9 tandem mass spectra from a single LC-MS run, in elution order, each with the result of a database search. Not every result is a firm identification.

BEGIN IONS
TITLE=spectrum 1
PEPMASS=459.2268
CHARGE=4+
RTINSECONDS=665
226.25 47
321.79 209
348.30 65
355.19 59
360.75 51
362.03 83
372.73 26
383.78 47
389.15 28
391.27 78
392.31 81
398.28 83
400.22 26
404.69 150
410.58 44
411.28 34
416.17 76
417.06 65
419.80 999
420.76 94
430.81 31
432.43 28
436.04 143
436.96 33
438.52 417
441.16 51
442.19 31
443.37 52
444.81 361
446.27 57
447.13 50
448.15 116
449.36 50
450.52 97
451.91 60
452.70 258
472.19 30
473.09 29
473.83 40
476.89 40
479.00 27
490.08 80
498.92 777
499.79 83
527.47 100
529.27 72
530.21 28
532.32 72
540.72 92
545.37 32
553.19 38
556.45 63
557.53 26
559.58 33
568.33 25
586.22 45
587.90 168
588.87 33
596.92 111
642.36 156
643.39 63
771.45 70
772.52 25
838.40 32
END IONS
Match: (cam)-RGEEGHDPKEPEQLR (confidence 60%) or RGE(cam)EGHDPKEPEQLR (confidence 10%) or something unlisted (confidence 30%)
Positional isomers that this scan does not fully resolve.
Neutral mass: 1832.878 Da
Peak annotations, assuming the first:
321.79: y5^2
362.03: b6^2
398.28: y3-H2O or b10^3
400.22: b3
416.17: y3
419.80: b7^2
436.04: y11^3
450.52: y7^2
498.92: y8^2
529.27: b4
530.21: b4 iso1
545.37: y4
556.45: y9^2
586.22: b5
587.90: b10-H2O^2
596.92: b10^2
642.36: y5
643.39: y5 iso1
771.45: y6
772.52: y6 iso1
838.40: b7

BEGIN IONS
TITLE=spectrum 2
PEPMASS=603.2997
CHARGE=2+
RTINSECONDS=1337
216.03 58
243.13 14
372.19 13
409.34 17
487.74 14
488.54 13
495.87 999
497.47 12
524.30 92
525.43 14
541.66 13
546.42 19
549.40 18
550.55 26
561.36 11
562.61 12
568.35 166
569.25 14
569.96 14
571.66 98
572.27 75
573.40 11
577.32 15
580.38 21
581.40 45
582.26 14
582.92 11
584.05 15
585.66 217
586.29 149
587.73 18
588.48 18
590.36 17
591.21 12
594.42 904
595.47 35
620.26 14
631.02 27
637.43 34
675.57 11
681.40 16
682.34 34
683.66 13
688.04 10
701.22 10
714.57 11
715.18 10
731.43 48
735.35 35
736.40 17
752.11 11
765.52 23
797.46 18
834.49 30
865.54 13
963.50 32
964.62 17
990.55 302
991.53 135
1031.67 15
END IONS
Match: (cam)-GTPQQIDYAR (confidence 85%) or something unlisted (confidence 15%)
Chemical formula: C51H80N16O18; Explained intensity: 63%; Bonds covered: 4 of 9; From protein: Far upstream element-binding protein 1 (Fubp1, Q32PX7); Protein's organism: Rattus norvegicus; Neutral mass: 1204.585 Da; Residues whose order the peaks leave open: G1-T2, P3-Q4, D7-R10
Peak annotations:
216.03: b2
495.87: y8^2
524.30: y4
525.43: y4 iso1
594.42: parent-H2O^2
637.43: y5
682.34: b6
765.52: y6
990.55: y8
991.53: y8 iso1

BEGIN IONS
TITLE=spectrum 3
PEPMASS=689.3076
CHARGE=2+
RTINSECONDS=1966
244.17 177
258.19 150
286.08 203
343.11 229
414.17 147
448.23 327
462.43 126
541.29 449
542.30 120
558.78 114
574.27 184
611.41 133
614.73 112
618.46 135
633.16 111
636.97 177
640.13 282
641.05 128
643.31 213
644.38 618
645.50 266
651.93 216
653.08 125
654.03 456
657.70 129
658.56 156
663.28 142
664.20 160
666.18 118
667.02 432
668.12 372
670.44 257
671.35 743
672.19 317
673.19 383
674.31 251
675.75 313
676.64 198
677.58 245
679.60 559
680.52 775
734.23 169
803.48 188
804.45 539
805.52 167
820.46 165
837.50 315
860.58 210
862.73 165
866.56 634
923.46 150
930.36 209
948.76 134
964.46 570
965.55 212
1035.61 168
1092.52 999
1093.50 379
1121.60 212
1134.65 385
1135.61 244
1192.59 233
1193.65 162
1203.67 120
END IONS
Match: (cam)-VEGAC(cam)C(cam)PVC(cam)LR (confidence 70%) or something unlisted (confidence 30%)
Neutral mass: 1376.601 Da
Peak annotations:
258.19: a2
286.08: b2
343.11: b3
414.17: b4
448.23: y3
574.27: b5
611.41: y10^2
644.38: y5
645.50: y5 iso1
680.52: parent-H2O^2
734.23: b6
804.45: y6
805.52: y6 iso1
930.36: b8
964.46: y7
965.55: y7 iso1
1035.61: y8
1092.52: y9
1093.50: y9 iso1

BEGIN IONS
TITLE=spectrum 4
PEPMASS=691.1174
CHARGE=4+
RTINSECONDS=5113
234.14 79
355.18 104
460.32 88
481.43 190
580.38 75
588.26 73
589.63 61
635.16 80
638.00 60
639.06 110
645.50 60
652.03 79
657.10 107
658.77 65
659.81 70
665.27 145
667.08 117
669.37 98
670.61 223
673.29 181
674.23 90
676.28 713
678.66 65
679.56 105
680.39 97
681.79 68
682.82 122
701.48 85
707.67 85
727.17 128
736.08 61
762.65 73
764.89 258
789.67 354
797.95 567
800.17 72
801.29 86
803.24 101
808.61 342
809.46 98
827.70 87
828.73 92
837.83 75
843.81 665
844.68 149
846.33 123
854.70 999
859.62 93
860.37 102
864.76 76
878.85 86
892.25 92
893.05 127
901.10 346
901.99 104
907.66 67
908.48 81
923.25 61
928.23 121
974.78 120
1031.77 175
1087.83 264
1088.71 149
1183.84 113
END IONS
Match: unassigned
Neutral mass: 2760.440 Da

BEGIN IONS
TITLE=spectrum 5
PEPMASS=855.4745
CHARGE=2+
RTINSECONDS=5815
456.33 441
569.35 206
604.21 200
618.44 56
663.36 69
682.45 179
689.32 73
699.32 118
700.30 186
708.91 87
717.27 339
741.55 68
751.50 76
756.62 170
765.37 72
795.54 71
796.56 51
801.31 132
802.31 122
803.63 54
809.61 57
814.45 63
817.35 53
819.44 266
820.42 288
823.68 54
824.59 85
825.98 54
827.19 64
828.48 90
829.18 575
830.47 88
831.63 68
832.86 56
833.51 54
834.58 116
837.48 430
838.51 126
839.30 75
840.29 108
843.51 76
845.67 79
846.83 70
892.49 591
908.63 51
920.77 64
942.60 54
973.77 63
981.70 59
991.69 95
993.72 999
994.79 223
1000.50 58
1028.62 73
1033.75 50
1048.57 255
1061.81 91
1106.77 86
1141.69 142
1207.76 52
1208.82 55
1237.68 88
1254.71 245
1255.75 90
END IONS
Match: (cam)-SENTDIPTLLIPAIR (confidence 50%) or SENTD(cam)IPTLLIPAIR (confidence 10%) or SE(cam)NTDIPTLLIPAIR (confidence 10%) or something unlisted (confidence 30%)
Positional isomers that this scan does not fully resolve.
Neutral mass: 1708.934 Da
Peak annotations, assuming the first:
456.33: y4
569.35: y5
604.21: b5
682.45: y6
689.32: a6
699.32: b6-H2O
700.30: b6-NH3
717.27: b6
795.54: y7
814.45: b7
993.72: y9
994.79: y9 iso1
1000.50: a9
1028.62: b9
1106.77: y10
1141.69: b10
1237.68: b11-NH3
1254.71: b11
1255.75: b11 iso1

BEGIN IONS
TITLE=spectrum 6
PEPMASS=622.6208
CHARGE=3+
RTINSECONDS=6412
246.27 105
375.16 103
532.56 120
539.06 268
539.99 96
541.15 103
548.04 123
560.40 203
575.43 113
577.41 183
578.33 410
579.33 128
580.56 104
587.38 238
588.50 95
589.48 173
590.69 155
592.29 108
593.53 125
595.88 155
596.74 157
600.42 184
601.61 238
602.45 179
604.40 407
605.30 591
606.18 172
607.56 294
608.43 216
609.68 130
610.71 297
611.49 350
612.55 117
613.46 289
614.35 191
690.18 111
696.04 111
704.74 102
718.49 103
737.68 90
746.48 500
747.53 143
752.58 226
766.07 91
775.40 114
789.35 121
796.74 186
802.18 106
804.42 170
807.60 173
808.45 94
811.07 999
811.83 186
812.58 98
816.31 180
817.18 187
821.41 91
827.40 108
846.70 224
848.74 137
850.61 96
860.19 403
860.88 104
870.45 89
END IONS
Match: FSQLAEAYEVLSDEVK with a calcium ion in place of two protons (+37.947 Da); the site is not settled (confidence 90%)
Neutral mass: 1864.841 Da
Peak annotations:
246.27: y2
375.16: y3
577.41: y5
595.88: y10^2
690.18: y6
696.04: y12^2
746.48: b13^2
752.58: y13^2
789.35: y7
811.07: b14^2
816.31: y14^2
860.19: y15^2 or b15^2

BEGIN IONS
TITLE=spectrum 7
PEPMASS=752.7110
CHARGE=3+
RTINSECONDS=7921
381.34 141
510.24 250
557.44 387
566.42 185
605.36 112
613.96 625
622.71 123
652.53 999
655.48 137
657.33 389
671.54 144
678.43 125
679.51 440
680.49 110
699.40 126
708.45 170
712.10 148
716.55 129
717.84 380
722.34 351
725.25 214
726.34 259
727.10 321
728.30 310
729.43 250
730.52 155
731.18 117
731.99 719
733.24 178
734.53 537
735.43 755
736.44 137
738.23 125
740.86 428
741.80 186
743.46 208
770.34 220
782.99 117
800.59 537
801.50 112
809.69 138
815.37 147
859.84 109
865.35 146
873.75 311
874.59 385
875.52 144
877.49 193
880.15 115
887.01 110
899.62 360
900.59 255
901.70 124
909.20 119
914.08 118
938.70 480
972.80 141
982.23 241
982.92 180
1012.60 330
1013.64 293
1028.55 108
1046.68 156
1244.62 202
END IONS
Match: not identified
Neutral mass: 2255.111 Da

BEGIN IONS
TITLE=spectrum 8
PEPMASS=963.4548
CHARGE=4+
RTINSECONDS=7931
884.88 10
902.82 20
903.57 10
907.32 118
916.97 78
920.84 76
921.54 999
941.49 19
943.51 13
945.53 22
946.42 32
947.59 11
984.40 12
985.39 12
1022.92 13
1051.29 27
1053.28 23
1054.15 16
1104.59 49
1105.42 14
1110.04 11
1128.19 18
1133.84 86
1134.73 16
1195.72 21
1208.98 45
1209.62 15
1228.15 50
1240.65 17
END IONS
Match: GLPWSC(cam)SIEDVQNFLSDC(cam)TIHDGVAGVH(cam)FIYTR (confidence 10%) or GLPWSC(cam)SIEDVQNFLSDC(cam)TIH(cam)DGVAGVHFIYTR (confidence 10%) or (cam)-GLPWSC(cam)SIEDVQNFLSDC(cam)TIHDGVAGVHFIYTR (confidence 10%) or something unlisted (confidence 70%)
Positional isomers that this scan does not fully resolve.
Neutral mass: 3849.790 Da
Peak annotations, assuming the first:
1053.28: y18^2

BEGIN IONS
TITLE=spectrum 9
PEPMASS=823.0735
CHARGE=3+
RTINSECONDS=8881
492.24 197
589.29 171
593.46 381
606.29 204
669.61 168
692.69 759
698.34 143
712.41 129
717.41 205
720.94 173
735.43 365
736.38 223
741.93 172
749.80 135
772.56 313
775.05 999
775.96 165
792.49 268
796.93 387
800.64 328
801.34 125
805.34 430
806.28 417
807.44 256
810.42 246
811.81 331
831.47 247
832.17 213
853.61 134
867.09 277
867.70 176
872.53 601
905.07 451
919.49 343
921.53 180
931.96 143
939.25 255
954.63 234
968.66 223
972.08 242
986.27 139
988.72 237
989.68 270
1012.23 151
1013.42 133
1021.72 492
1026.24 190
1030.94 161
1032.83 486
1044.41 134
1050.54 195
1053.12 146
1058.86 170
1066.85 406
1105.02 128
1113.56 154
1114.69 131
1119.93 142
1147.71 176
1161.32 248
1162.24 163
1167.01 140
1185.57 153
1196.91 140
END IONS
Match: no reliable match
Neutral mass: 2466.199 Da

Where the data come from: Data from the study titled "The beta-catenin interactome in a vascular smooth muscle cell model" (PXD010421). This one is from Rattus norvegicus. Recorded for this sample: strain: A10 (ATCC CRL-1476); material: aortic vascular smooth muscle cells; medium: high glucose DMEM with 10% fetal bovine serum; treatment: anti-beta-catenin antibody pull-down; extract: immunoprecipitate eluate. enzyme=trypsin. Spectra were acquired by CID fragmentation; the instrument was LTQ Orbitrap Elite. Fragment tolerance: 0.5 m/z.